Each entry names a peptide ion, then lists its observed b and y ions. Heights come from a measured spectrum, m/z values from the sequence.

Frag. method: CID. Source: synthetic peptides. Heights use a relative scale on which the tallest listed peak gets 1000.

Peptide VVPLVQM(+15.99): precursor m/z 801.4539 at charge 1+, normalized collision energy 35
294.112 = 40 y2 | 393.180 = 40 y3 | 409.281 = 20 b4 | 508.349 = 50 b5 | 603.317 = 1000 y5 | 636.408 = 70 b6

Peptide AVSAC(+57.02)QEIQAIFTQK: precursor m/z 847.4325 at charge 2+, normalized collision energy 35
258.145 = 30 b3 | 275.171 = 20 y2 | 329.182 = 10 b4 | 376.219 = 270 y3 | 418.237 = 10 y7++ | 489.213 = 40 b5 | 523.287 = 1000 y4 | 617.271 = 40 b6 | 636.372 = 300 y5 | 683.345 = 140 y11++
707.409 = 360 y6 | 718.864 = 70 y12++ | 746.314 = 110 b7 | 762.380 = 320 y13++ | 811.914 = 20 y14++ | 835.467 = 400 y7 | 859.398 = 90 b8 | 948.551 = 280 y8 | 987.456 = 190 b9 | 1058.494 = 220 b10
1077.594 = 250 y9 | 1171.578 = 750 b11 | 1205.652 = 240 y10 | 1318.646 = 280 b12 | 1365.683 = 180 y11 | 1419.694 = 60 b13 | 1436.720 = 30 y12 | 1523.752 = 40 y13 | 1547.752 = 50 b14

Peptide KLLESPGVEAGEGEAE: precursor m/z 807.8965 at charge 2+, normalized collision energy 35
242.186 = 20 b2 | 355.270 = 70 b3 | 405.162 = 80 y4 | 484.313 = 300 b4 | 534.204 = 40 y5 | 541.298 = 30 b11++ | 571.345 = 550 b5 | 591.226 = 250 y6 | 605.819 = 50 b12++ | 634.330 = 60 b13++
662.263 = 370 y7 | 668.398 = 50 b6 | 698.851 = 630 b14++ | 725.419 = 420 b7 | 734.370 = 1000 b15++ | 791.305 = 560 y8 | 824.488 = 620 b8 | 890.374 = 40 y9 | 947.395 = 30 y10 | 953.530 = 510 b9
1024.567 = 500 b10 | 1044.448 = 860 y11 | 1081.589 = 110 b11 | 1131.480 = 580 y12 | 1210.631 = 410 b12 | 1260.523 = 90 y13 | 1267.653 = 70 b13 | 1373.607 = 80 y14 | 1396.695 = 260 b14 | 1467.733 = 10 b15

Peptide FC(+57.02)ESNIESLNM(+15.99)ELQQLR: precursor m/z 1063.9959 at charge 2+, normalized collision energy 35
308.106 = 20 b2 | 416.262 = 170 y3 | 437.149 = 80 b3 | 524.181 = 30 b4 | 544.320 = 350 y4 | 638.224 = 50 b5 | 657.404 = 250 y5 | 688.846 = 30 y11++ | 751.308 = 260 b6 | 786.447 = 210 y6
802.409 = 50 y13++ | 845.925 = 40 y14++ | 880.351 = 200 b7 | 910.446 = 70 y15++ | 933.482 = 310 y7 | 967.383 = 60 b8 | 990.462 = 60 y16++ | 1047.525 = 840 y8 | 1080.467 = 80 b9 | 1160.609 = 270 y9
1194.510 = 80 b10 | 1247.641 = 1000 y10 | 1341.545 = 100 b11 | 1376.684 = 930 y11 | 1470.588 = 80 b12 | 1489.768 = 170 y12 | 1583.672 = 150 b13 | 1603.811 = 90 y13 | 1690.843 = 60 y14 | 1711.730 = 110 b14
1819.885 = 50 y15 | 1839.789 = 60 b15 | 1952.873 = 120 b16

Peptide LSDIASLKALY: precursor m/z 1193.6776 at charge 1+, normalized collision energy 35
429.234 = 10 b4 | 494.297 = 80 y4 | 500.271 = 30 b5 | 587.304 = 60 b6 | 607.381 = 30 y5 | 694.413 = 30 y6 | 700.388 = 120 b7 | 765.451 = 20 y7 | 828.483 = 70 b8 | 878.535 = 50 y8
899.520 = 600 b9 | 993.562 = 20 y9 | 1012.604 = 1000 b10

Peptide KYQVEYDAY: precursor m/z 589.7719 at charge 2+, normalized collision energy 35
182.081 = 180 y1 | 253.118 = 70 y2 | 292.166 = 20 b2 | 368.145 = 100 y3 | 420.224 = 120 b3 | 463.716 = 40 b7++ | 499.235 = 340 b8++ | 519.293 = 230 b4 | 531.209 = 210 y4 | 648.335 = 280 b5
660.251 = 150 y5 | 759.320 = 100 y6 | 811.398 = 310 b6 | 887.378 = 20 y7 | 926.425 = 190 b7 | 997.463 = 1000 b8 | 1050.442 = 20 y8

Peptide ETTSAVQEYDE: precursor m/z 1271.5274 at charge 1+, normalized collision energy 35
426.151 = 50 y3 | 490.214 = 20 b5 | 555.193 = 30 y4 | 589.283 = 130 b6 | 683.252 = 810 y5 | 717.341 = 260 b7 | 782.320 = 340 y6 | 846.384 = 580 b8 | 853.357 = 120 y7 | 940.389 = 190 y8
1009.447 = 740 b9 | 1041.437 = 210 y9 | 1124.474 = 1000 b10 | 1142.485 = 30 y10

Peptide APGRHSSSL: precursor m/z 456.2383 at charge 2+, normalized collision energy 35
169.097 = 20 b2 | 219.134 = 100 y2 | 226.119 = 30 b3 | 260.143 = 20 b5++ | 303.659 = 50 b6++ | 306.166 = 40 y3 | 347.175 = 190 b7++ | 372.193 = 190 y7++ | 382.220 = 440 b4 | 390.691 = 430 b8++
393.198 = 20 y4 | 420.720 = 1000 y8++ | 519.279 = 120 b5 | 530.257 = 30 y5 | 606.311 = 110 b6 | 686.358 = 20 y6 | 693.343 = 80 b7 | 743.379 = 140 y7 | 780.375 = 20 b8 | 840.432 = 30 y8

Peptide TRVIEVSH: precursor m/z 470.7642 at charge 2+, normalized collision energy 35
156.077 = 540 y1 | 243.109 = 310 y2 | 258.156 = 50 b2 | 342.177 = 180 y3 | 357.224 = 60 b3 | 393.229 = 30 b7++ | 420.240 = 20 y7++ | 584.304 = 40 y5 | 599.351 = 450 b5 | 683.372 = 80 y6
698.420 = 650 b6 | 785.452 = 1000 b7

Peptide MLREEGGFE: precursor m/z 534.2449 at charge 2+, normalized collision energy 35
245.132 = 90 b2 | 295.129 = 290 y2 | 352.150 = 50 y3 | 387.184 = 40 b7++ | 401.233 = 210 b3 | 409.172 = 150 y4 | 412.183 = 10 y7++ | 460.718 = 290 b8++ | 468.725 = 20 y8++ | 659.318 = 340 b5
667.257 = 50 y6 | 716.340 = 180 b6 | 773.361 = 470 b7 | 823.358 = 350 y7 | 920.429 = 1000 b8 | 936.442 = 90 y8

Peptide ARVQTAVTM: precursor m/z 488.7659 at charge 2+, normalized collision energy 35
150.058 = 130 y1 | 228.146 = 20 b2 | 251.106 = 660 y2 | 314.182 = 30 b6++ | 350.174 = 110 y3 | 363.716 = 30 b7++ | 414.240 = 460 b8++ | 421.212 = 50 y4 | 453.247 = 20 y8++ | 455.272 = 80 b4
522.259 = 40 y5 | 556.320 = 40 b5 | 627.357 = 140 b6 | 650.318 = 20 y6 | 726.426 = 1000 b7 | 749.386 = 20 y7 | 827.473 = 430 b8

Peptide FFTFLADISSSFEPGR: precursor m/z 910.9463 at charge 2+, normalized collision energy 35
329.193 = 300 y3 | 396.192 = 20 b3 | 458.236 = 90 y4 | 543.260 = 20 b4 | 605.304 = 140 y5 | 639.820 = 20 y12++ | 656.344 = 80 b5 | 692.336 = 170 y6 | 713.354 = 20 y13++ | 727.381 = 80 b6
763.878 = 70 y14++ | 779.368 = 1000 y7 | 837.412 = 20 y15++ | 842.408 = 190 b7 | 866.400 = 780 y8 | 955.492 = 260 b8 | 979.484 = 260 y9 | 1042.524 = 570 b9 | 1094.511 = 360 y10 | 1129.556 = 100 b10
1165.548 = 390 y11 | 1216.589 = 60 b11 | 1278.632 = 100 y12 | 1363.657 = 70 b12 | 1425.701 = 40 y13 | 1492.699 = 500 b13 | 1526.749 = 30 y14

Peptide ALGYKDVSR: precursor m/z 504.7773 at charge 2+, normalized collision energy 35
175.119 = 30 y1 | 185.128 = 80 b2 | 242.150 = 80 b3 | 262.151 = 30 y2 | 302.674 = 80 y5++ | 361.219 = 390 y3 | 384.206 = 80 y6++ | 405.213 = 40 b4 | 412.717 = 1000 y7++ | 469.259 = 370 y8++
476.246 = 350 y4 | 533.308 = 20 b5 | 604.341 = 400 y5 | 648.335 = 250 b6 | 747.404 = 20 b7 | 767.405 = 100 y6 | 824.426 = 490 y7 | 834.436 = 30 b8

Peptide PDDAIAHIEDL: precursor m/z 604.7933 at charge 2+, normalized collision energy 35
213.087 = 30 b2 | 247.129 = 40 y2 | 328.114 = 80 b3 | 360.669 = 40 b7++ | 376.171 = 20 y3 | 399.151 = 80 b4 | 417.211 = 30 b8++ | 481.733 = 180 b9++ | 489.255 = 70 y4 | 498.753 = 50 y9++
512.235 = 80 b5 | 539.246 = 1000 b10++ | 556.267 = 20 y10++ | 583.272 = 70 b6 | 626.314 = 110 y5 | 697.352 = 200 y6 | 720.331 = 130 b7 | 810.436 = 60 y7 | 833.415 = 100 b8 | 881.473 = 40 y8
962.458 = 90 b9 | 996.500 = 70 y9 | 1077.485 = 50 b10 | 1111.527 = 30 y10